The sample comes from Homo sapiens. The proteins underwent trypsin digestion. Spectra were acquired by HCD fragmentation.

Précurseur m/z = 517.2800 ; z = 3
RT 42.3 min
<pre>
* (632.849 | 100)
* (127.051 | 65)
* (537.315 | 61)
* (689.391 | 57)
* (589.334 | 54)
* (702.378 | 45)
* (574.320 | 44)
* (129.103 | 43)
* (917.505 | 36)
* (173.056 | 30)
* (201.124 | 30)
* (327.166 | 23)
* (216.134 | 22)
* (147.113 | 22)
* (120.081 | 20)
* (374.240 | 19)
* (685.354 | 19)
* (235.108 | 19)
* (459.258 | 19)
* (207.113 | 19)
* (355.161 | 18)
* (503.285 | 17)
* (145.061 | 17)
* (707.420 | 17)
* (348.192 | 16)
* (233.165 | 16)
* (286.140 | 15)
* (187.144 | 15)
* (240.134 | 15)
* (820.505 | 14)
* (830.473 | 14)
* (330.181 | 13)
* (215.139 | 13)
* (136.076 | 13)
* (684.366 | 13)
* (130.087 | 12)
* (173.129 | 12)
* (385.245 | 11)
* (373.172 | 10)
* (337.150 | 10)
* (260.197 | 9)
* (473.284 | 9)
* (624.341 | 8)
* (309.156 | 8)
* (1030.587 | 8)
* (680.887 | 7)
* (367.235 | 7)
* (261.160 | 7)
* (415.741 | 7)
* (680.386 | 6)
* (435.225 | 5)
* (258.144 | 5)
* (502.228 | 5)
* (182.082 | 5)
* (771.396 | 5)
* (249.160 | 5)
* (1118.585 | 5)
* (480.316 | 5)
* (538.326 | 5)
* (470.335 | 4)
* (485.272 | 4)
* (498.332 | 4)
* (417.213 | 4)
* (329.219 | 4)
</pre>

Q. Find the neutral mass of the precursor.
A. 1548.818 Da, obtained as 3 × (m/z − 1.00728).

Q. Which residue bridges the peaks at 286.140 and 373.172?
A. Gap: 87.032 | Match: serine (S) | Residue mass: 87.032

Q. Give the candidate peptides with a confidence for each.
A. GDLSFLSKQAENIK
Confidence: almost certain, 99%

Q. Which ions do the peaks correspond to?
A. 120.081 is F immonium | 129.103 is y(1)-H2O | 130.087 is y(1)-NH3 | 145.061 is a(2) | 147.113 is y(1) | 173.056 is b(2) | 173.129 is int LS-CO | 201.124 is int LS | 207.113 is int SF-CO | 216.134 is int SK | 233.165 is int FL-CO | 235.108 is int SF | 258.144 is a(3) | 260.197 is y(2) | 261.160 is int FL | 286.140 is b(3) | 329.219 is int LSK | 330.181 is int LSF-H2O | 348.192 is int LSF | 355.161 is b(4)-H2O | 373.172 is b(4) | 374.240 is y(3) | 415.741 is y(7)++ | 435.225 is int SFLS | 459.258 is y(8)++ | 485.272 is y(4)-H2O | 502.228 is b(5)-H2O | 503.285 is y(4) | 574.320 is y(5) | 589.334 is y(10)++ | 624.341 is y(11)-NH3++ | 632.849 is y(11)++ | 680.386 is y(12)-H2O++ | 680.887 is y(12)-H2O++ isotope | 684.366 is y(6)-H2O | 685.354 is y(6)-NH3 | 689.391 is y(12)++ | 702.378 is y(6) | 830.473 is y(7) | 917.505 is y(8) | 1030.587 is y(9)

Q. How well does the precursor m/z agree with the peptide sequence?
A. The m/z calculates to 517.2789, so the error is +2.2 ppm.